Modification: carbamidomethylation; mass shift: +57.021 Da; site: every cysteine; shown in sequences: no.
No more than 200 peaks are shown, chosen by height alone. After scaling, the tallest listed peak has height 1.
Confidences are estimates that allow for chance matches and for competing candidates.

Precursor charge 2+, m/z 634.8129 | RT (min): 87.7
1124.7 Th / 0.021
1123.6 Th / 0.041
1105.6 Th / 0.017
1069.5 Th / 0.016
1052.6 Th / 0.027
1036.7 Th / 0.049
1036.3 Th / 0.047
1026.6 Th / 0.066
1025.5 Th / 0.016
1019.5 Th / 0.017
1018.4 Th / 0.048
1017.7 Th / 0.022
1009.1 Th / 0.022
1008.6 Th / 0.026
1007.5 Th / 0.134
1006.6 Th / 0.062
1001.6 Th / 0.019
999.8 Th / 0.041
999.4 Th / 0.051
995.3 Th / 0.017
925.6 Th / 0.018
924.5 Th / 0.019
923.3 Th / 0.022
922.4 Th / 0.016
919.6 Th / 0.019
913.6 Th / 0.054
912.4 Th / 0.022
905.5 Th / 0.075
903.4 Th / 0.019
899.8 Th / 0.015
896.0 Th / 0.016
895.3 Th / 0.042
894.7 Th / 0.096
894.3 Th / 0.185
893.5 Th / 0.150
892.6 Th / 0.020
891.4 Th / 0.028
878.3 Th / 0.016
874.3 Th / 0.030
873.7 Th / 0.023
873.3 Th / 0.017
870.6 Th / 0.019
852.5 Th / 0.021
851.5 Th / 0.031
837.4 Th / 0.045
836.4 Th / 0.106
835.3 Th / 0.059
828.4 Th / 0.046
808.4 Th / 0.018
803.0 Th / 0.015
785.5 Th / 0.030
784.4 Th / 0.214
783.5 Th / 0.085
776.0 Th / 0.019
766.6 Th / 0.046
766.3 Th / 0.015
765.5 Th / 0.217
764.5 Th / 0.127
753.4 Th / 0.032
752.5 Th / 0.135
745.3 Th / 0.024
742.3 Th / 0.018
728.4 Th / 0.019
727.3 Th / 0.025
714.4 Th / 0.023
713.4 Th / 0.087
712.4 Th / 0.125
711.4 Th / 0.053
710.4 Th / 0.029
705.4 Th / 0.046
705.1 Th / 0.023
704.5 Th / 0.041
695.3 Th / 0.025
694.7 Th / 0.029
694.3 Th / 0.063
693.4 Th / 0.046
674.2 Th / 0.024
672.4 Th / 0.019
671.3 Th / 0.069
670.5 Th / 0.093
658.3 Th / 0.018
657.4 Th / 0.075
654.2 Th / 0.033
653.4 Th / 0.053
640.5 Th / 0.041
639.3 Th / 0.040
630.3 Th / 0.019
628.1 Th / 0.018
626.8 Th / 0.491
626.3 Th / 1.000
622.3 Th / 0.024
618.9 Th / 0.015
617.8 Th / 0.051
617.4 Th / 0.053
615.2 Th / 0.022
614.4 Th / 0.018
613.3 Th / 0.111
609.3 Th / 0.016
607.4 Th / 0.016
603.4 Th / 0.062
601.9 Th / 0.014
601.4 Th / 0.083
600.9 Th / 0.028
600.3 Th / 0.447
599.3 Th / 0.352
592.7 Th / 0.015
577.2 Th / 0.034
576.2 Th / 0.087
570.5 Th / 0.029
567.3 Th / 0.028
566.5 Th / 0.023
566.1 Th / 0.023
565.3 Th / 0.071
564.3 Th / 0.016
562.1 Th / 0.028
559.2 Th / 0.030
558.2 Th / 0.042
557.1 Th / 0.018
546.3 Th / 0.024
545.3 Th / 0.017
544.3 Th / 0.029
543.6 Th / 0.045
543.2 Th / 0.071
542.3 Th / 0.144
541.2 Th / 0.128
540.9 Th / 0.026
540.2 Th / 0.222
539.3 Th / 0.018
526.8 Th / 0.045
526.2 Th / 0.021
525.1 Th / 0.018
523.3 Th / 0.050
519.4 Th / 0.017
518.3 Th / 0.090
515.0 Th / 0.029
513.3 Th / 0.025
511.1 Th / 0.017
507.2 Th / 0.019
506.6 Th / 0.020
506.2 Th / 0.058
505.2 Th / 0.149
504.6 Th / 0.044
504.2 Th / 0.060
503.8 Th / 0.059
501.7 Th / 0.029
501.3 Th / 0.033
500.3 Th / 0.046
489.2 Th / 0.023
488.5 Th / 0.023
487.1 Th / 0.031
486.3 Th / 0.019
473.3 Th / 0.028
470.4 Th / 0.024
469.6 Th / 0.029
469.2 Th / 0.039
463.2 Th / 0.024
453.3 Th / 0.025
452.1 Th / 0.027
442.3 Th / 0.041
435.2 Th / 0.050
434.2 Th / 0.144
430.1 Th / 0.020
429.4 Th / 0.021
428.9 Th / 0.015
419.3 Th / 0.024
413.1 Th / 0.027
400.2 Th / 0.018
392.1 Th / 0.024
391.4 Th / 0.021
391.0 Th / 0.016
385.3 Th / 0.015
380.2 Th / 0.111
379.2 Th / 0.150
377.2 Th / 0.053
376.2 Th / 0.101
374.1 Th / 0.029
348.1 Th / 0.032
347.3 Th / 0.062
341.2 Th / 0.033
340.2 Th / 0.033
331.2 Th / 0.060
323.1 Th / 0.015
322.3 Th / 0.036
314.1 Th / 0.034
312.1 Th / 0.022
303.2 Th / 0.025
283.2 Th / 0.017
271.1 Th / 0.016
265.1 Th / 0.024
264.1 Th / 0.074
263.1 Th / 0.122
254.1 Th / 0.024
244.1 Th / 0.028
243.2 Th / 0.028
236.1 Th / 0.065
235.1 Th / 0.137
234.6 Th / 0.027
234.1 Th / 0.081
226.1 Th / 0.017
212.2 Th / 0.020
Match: DFLEAQMSLSK
Assignment confidence: 0.90
Elemental formula: C55H89N13O19S | Theoretical neutral mass: 1267.6118 Da | Cleavages seen: 8 of 10 | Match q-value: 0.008 | Protein's organism: Prymnesium parvum | Neutral mass: 1267.611 Da | Residues whose order the peaks leave open: D1-F2, S10-K11
Peak annotations: 234.1 -> y2, 235.1 -> a2, 263.1 -> b2, 347.3 -> y3, 376.2 -> b3, 434.2 -> y4, 435.2 -> y4 M+1, 505.2 -> b4, 506.2 -> b4 M+1, 565.3 -> y5, 566.1 -> y5 M+1, 576.2 -> b5, 577.2 -> b5 M+1, 693.4 -> y6, 764.5 -> y7, 835.3 -> b7, 893.5 -> y8, 1006.6 -> y9, 1007.5 -> a9

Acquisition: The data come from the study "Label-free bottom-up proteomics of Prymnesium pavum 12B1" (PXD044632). The specimen is from Prymnesium parvum. Sample details: strain: 12B1; material: lyophilized cell pellet; extract: tryptic peptides (urea/SDS lysate). Protease: trypsin. Precursors were fragmented using CID; instrument: Orbitrap Fusion. MS2 resolution: low (0.5 m/z tolerance).